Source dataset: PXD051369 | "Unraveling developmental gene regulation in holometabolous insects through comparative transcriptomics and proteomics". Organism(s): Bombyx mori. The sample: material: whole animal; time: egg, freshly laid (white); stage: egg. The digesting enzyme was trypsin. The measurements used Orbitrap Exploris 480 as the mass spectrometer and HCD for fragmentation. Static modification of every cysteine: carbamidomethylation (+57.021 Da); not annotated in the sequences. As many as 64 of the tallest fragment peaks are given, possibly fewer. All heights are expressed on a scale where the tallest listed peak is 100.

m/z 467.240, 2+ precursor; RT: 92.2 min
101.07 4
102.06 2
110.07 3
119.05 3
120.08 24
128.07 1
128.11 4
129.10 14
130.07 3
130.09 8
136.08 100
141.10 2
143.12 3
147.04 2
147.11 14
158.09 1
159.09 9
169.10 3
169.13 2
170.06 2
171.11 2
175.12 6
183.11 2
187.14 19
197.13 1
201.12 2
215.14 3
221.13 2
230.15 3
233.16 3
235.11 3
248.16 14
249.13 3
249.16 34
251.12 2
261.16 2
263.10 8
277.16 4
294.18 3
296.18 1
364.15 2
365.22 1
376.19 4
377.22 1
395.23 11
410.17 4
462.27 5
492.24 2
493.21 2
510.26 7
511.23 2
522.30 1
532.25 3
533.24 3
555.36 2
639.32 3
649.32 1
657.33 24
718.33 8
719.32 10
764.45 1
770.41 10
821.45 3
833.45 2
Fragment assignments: 136.08: Y immonium, 249.16: a2, 120.08: F immonium, 657.33: y5, 129.10: y1-18, 147.11: y1, 248.16: y2, 395.23: y3, 770.41: y6, 263.10: int. FD, 130.09: y1-17, 510.26: y4, 376.19: int. LFD, 277.16: b2, 410.17: int. FDF, 230.15: y2-18, 233.16: int. LF-28, 639.32: y5-18, 235.11: int. FD-28, 249.13: int. FT, 221.13: int. FT-28, 364.15: int. DFT, 261.16: int. LF, 492.24: y4-18, 377.22: y3-18
Peptide call: YLFDFTK
Confidence: confident
Modified residues: none
Elemental formula: C47H64N8O12
Calculated mass: 932.4644 Da
Cleavages seen: 6 of 6
Organism: Bombyx mori
Neutral mass: 932.465 Da
Residues the ladder does not order: none